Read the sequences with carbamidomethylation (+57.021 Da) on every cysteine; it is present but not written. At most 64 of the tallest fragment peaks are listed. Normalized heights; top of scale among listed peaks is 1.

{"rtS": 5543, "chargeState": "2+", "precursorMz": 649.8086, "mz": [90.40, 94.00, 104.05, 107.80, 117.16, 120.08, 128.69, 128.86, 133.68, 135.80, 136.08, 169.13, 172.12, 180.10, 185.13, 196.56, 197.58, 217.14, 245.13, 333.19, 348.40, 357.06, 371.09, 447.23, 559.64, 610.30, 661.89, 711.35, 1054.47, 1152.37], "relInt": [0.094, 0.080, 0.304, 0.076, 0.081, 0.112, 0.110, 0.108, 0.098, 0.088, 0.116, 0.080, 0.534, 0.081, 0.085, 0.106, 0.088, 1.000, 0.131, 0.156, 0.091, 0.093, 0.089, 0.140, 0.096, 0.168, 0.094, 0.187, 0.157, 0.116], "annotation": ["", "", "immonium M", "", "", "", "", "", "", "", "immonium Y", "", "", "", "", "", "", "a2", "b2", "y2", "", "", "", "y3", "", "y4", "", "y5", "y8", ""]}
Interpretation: MIDDITYNWK
Certainty: almost certain, 99%
Calculated mass: 1297.6013 Da | Share of listed intensity explained: 50% | Bond coverage: 5 of 9 | Source protein: Glutathione S-transferase rho (LOC115579343, A0A671U273) | Location: 184-193 | Measured neutral mass: 1297.603 Da | Residues whose order the peaks leave open: M1-I2, D3-I5, W9-K10

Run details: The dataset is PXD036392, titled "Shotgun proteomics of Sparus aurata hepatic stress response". organism=Sparus aurata. The sample: material: liver; trial: overcrowding; time: 54 days. The proteins were cleaved with trypsin. Instrument: Q Exactive.